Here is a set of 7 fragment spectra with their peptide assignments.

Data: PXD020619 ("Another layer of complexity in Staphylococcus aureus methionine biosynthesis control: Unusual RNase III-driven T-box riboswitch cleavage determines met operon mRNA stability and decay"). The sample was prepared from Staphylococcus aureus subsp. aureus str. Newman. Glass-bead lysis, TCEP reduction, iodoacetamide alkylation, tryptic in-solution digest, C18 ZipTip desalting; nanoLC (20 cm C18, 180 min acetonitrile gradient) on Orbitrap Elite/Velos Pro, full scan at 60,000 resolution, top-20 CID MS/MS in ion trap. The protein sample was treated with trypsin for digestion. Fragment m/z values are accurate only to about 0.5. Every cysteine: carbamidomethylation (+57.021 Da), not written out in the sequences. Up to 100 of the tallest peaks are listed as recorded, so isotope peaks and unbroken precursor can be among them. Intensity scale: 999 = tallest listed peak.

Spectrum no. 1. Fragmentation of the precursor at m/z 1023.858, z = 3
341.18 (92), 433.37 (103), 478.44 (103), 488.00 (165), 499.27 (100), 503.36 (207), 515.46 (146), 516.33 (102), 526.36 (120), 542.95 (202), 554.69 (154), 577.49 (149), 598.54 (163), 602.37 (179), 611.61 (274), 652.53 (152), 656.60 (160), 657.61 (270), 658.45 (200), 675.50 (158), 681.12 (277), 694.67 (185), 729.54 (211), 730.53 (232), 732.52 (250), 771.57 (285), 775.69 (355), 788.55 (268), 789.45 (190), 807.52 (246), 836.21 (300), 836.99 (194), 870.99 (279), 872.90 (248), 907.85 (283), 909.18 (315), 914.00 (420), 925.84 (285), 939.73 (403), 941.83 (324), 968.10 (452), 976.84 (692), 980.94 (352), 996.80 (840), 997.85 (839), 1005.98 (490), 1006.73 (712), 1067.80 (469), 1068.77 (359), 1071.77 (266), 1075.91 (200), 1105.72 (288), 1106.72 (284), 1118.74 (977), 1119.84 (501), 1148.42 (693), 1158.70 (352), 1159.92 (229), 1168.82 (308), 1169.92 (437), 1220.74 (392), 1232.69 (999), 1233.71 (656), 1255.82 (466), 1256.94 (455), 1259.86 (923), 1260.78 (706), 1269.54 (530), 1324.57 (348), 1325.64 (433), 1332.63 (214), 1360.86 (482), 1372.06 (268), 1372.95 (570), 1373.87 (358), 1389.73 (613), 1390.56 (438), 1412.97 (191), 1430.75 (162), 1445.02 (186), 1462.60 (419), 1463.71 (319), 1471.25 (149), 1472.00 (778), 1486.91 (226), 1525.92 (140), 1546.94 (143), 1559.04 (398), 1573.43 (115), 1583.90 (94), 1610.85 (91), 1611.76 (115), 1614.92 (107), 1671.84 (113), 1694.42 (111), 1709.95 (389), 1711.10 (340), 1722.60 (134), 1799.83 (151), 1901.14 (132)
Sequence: KYLQEICAVDQDFVKNPDVTVEAFLK
Posterior probability: 0.99
Calculated mass: 3068.5529 Da; Cleavages seen: 16 of 25; Protein match: Elongation factor Ts (tsf, A6QGF7); Taxon: Staphylococcus aureus; Stretches of unproven order: L3-Q4, E5-I6, C7-A8, Q11-D12, P17-V19, T20-E22, F24-L25
Fragment ions: 478.44 y4+, 515.46 b4-H2O+, 681.12 y12++, 730.53 y13++, 732.52 b12++, 775.69 b6+, 807.52 y7+, 925.84 y16++, 976.84 b16++, 1006.73 b8+, 1105.72 b9+, 1118.74 y10+, 1119.84 y10+ isotope, 1148.42 y20++, 1220.74 b10+, 1232.69 y11+, 1233.71 y11+ isotope, 1269.54 y22++, 1332.63 b23++, 1360.86 y12+, 1389.73 y24++, 1462.60 b25++, 1471.25 y25++, 1610.85 b13+, 1709.95 b14+, 1711.10 b14+ isotope

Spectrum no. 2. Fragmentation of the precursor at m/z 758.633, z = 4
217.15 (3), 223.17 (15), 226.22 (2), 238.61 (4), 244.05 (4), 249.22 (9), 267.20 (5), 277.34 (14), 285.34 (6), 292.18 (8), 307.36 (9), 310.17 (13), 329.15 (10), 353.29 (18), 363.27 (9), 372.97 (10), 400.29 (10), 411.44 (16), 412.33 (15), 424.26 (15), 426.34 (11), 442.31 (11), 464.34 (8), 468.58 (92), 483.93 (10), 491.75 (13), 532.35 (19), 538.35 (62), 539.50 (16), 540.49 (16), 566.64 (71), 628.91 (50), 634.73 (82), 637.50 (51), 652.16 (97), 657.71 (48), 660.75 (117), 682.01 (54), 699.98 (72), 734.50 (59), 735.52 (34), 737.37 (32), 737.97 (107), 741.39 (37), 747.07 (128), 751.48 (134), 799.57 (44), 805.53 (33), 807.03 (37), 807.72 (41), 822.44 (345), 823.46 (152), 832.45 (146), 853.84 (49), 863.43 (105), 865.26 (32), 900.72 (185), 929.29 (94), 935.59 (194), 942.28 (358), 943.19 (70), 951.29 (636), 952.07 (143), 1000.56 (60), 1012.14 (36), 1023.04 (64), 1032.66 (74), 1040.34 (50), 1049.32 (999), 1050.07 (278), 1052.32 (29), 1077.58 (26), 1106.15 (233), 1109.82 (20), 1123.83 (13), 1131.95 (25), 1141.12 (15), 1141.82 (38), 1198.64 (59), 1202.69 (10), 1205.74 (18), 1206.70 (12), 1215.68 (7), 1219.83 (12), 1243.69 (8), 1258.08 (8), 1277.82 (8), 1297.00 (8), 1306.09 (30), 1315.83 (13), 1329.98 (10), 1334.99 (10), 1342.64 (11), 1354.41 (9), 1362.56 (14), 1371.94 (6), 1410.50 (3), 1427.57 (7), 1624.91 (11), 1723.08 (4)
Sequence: YIVDKEVSMGYDHVYTPVLANVDLYK
Posterior probability: 0.90
Calculated mass: 3030.5049 Da; Cleavages seen: 7 of 25; Protein match: Threonine--tRNA ligase (thrS, A6QHL6); Taxon: Staphylococcus aureus; Stretches of unproven order: Y1-Y15, P17-V18, D23-K26
Fragment ions: 468.58 y8++, 538.35 y4+, 539.50 y4+ isotope, 566.64 y10++, 634.73 b16+++ or b11-H2O++, 637.50 y5+, 734.50 y6-NH3+, 735.52 y6-NH3+ isotope, 751.48 y6+, 807.72 y14-H2O++, 822.44 y7+, 823.46 y7+ isotope, 832.45 b22+++, 900.72 b15++, 935.59 y8+, 942.28 b16-H2O++, 951.29 b16++, 1049.32 b18++

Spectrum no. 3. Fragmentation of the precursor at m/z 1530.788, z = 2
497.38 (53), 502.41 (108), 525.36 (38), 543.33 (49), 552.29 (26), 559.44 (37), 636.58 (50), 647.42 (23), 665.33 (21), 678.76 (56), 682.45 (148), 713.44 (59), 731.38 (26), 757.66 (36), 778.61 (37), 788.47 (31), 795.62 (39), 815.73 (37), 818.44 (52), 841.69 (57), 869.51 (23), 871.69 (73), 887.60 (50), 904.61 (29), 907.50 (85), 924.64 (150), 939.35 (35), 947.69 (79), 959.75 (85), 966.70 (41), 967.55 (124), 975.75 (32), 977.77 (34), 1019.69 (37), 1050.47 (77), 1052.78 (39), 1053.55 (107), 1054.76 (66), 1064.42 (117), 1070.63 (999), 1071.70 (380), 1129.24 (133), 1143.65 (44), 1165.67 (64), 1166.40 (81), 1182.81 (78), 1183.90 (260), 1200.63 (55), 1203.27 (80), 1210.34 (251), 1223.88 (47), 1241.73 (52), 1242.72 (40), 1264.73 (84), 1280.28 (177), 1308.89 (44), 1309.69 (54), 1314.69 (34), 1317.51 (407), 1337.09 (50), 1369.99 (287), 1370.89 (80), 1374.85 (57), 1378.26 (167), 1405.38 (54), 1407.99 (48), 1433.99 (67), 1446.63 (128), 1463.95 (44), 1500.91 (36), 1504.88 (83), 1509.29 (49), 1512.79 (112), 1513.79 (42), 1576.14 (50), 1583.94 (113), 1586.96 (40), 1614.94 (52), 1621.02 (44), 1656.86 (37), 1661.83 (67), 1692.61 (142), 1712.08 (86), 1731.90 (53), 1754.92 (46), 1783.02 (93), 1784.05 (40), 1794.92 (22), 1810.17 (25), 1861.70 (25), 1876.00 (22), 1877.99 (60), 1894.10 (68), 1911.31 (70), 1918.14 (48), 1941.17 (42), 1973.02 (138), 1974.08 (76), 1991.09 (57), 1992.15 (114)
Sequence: VAAADTIYPFTQAENVWLPNKNDIIEK
Posterior probability: 0.90
Calculated mass: 3059.5604 Da; Cleavages seen: 10 of 26; Stretches of unproven order: V1-A4, T6-I7, Y8-Q12, E14-V16, P19-K21, N22-D23, I24-K27
Fragment ions: 502.41 y4+, 713.44 y6-H2O+, 731.38 y6+, 841.69 y7-H2O+, 1052.78 y9-H2O+, 1053.55 y9-NH3+, 1070.63 y9+, 1071.70 y9+ isotope, 1183.90 y10+, 1210.34 y20++, 1280.28 b23++, 1317.51 y22++, 1369.99 y11+, 1370.89 y11+ isotope, 1374.85 y23++, 1712.08 y14+, 1783.02 y15+, 1784.05 y15+ isotope, 1877.99 b17+, 1894.10 y16-NH3+, 1973.02 b18-H2O+, 1991.09 b18+

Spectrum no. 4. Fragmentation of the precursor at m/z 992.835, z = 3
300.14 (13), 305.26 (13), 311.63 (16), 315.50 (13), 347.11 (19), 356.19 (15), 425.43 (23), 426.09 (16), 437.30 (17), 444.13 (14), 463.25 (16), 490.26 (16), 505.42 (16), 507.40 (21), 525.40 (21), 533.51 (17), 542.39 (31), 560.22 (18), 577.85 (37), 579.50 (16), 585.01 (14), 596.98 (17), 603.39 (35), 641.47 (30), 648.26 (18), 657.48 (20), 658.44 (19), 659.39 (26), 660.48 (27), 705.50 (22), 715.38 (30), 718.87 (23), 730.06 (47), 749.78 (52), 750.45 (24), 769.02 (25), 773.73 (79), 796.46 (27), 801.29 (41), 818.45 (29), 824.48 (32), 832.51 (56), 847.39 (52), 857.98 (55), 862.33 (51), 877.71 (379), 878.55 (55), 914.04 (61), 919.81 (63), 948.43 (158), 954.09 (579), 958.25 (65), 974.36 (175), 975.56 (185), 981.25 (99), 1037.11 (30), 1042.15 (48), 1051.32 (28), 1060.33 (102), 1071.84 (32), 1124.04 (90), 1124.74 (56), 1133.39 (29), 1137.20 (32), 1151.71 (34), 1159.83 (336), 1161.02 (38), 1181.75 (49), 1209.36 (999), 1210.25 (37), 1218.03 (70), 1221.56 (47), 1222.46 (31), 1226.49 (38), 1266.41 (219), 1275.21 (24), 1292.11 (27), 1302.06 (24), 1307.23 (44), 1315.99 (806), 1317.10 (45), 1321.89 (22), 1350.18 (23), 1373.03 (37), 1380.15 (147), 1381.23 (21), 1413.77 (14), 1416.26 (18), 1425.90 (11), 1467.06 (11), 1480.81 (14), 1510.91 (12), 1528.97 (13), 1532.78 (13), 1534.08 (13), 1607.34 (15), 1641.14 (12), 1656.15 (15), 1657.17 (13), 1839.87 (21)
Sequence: TLEEGQKVTFEITEGQRGDQAVNVQTV
Posterior probability: 0.99
Calculated mass: 2975.4836 Da; Cleavages seen: 11 of 26; Protein match: Cold shock protein CspA (cspB, A0A0H3KB01); Taxon: Staphylococcus aureus; Stretches of unproven order: T1-F10, I12-R17, G18-D19
Fragment ions: 542.39 y5-H2O+, 659.39 y6+, 857.98 y16++, 877.71 b24+++, 954.09 b26+++, 974.36 b17++, 1060.33 b19++, 1124.04 b20++, 1133.39 b10+, 1159.83 b21++, 1209.36 b22++, 1266.41 b23++, 1315.99 b24++, 1380.15 b25++

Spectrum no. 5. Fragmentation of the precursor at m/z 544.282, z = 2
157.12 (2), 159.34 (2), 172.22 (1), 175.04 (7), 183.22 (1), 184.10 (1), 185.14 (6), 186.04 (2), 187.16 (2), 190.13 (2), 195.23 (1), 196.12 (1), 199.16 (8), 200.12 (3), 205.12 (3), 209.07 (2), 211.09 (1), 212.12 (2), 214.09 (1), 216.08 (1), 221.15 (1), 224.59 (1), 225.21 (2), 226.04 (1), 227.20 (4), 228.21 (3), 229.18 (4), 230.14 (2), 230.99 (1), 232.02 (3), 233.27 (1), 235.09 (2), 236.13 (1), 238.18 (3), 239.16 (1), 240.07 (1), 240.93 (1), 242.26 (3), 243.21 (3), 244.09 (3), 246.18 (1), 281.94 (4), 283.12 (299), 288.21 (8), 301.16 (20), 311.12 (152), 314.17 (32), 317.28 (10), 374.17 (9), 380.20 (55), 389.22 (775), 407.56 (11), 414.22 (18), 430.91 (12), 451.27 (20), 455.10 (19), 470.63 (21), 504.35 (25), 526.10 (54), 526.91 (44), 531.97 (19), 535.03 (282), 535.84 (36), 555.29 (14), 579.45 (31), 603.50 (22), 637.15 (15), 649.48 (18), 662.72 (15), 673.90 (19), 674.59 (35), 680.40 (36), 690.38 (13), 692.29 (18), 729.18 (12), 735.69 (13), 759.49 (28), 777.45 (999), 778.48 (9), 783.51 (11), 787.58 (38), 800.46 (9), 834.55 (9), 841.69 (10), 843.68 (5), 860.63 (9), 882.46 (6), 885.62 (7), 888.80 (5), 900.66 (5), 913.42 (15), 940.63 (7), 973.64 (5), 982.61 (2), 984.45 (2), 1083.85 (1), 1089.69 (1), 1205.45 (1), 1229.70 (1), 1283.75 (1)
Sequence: FYPTQYIR
Posterior probability: 0.99
Calculated mass: 1086.5498 Da; Cleavages seen: 5 of 7; Protein match: Uncharacterized protein (NWMN_1736, A0A0H3K974); Taxon: Staphylococcus aureus; Stretches of unproven order: Y6-R8
Fragment ions: 283.12 a2+, 311.12 b2+, 380.20 a3+, 389.22 y6++, 451.27 y3+, 470.63 y7++, 535.03 p-H2O++, 579.45 y4+, 680.40 y5+, 759.49 y6-H2O+, 777.45 y6+, 778.48 y6+ isotope

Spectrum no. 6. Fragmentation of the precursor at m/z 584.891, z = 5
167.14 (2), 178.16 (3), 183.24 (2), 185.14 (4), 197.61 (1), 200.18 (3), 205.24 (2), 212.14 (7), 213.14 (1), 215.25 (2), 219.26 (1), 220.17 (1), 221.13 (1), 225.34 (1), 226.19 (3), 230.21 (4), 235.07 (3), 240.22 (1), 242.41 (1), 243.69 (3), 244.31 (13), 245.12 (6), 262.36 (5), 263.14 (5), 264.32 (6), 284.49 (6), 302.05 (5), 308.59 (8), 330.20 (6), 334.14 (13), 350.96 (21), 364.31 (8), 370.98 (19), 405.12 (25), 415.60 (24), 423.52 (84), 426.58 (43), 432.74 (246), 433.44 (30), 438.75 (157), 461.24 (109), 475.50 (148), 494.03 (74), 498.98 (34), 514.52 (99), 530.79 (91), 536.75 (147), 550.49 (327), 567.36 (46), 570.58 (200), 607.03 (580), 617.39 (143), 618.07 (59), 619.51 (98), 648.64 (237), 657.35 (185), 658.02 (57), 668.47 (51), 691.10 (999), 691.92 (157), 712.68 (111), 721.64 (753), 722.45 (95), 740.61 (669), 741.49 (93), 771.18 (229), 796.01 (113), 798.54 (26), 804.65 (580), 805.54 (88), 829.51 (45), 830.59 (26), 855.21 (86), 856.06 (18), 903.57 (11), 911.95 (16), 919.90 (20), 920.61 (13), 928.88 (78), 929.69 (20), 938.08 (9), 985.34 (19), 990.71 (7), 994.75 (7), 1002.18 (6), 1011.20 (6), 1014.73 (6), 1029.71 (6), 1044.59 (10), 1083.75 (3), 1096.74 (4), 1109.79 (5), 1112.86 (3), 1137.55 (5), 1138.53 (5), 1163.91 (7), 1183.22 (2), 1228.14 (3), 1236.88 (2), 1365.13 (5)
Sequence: VKREDAVWDLTQVFADFAEGDFHPK
Posterior probability: 0.90
Calculated mass: 2919.4192 Da; Cleavages seen: 9 of 24; Protein match: Uncharacterized protein SAV0968 (SAV0968, Q99VC2); Taxon: Staphylococcus aureus; Stretches of unproven order: V1-V7, W8-D9, A15-A18, G20-K25
Fragment ions: 350.96 y6++, 461.24 y12+++, 494.03 y13+++, 514.52 b13+++, 530.79 y14-H2O+++, 536.75 y14+++, 550.49 b9++, 570.58 y15+++, 607.03 b10++, 617.39 y11++, 657.35 b11++, 691.10 y12++, 721.64 b12++, 740.61 y13++, 771.18 b13++, 798.54 b7+, 804.65 y14++, 829.51 y7+, 830.59 y7+ isotope, 855.21 y15++

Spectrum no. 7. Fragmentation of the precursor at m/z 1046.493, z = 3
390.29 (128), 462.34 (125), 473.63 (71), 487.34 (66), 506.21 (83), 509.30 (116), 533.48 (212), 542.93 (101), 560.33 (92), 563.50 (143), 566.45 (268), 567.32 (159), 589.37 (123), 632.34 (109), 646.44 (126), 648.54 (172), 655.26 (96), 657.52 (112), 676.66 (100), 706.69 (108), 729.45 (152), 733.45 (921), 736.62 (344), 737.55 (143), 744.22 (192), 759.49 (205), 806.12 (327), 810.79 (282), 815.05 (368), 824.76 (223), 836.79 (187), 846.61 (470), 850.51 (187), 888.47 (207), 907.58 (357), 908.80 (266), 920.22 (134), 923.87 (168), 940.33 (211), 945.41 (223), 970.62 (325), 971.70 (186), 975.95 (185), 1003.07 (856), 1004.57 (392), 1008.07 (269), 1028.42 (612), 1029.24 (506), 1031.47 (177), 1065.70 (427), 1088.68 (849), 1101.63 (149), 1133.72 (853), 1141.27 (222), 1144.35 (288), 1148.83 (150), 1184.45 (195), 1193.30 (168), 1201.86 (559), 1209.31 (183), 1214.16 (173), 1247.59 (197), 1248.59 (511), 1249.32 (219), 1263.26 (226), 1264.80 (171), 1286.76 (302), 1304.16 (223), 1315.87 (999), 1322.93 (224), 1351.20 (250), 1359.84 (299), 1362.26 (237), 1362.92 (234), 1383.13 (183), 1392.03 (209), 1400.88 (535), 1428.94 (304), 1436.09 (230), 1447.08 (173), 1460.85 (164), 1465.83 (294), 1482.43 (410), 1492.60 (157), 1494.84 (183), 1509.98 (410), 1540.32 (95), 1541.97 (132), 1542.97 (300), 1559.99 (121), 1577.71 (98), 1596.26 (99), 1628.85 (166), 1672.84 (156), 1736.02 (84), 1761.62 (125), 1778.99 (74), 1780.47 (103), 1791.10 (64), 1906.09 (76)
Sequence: NMGIGAGDHLVSEALYFNDPEGNGIEVYR
Posterior probability: 0.99
Calculated mass: 3136.4560 Da; Cleavages seen: 16 of 28; Protein match: Bleomycin resistance protein (NWMN_2420, A0A0H3KF41); Taxon: Staphylococcus aureus; Stretches of unproven order: N1-M2, G3-G5, A6-G7, D8-V11, S12-L15, P20-E21, G24-I25
Fragment ions: 473.63 b5+, 533.48 b11++, 566.45 y4+, 733.45 b15++, 736.62 y6+, 737.55 y6+ isotope, 806.12 b16-H2O++, 815.05 b16++, 846.61 y22+++, 850.51 y7+, 888.47 b17++, 907.58 y8+, 1003.07 b19++, 1065.70 b11+, 1133.72 y10+, 1201.86 b23++, 1248.59 y11+, 1286.76 b25++, 1351.20 b26++, 1362.92 y12+, 1392.03 b27-H2O++, 1400.88 b27++, 1447.08 y27++, 1465.83 b15+, 1482.43 b28++, 1509.98 y13+, 1628.85 b16+, 1672.84 y14+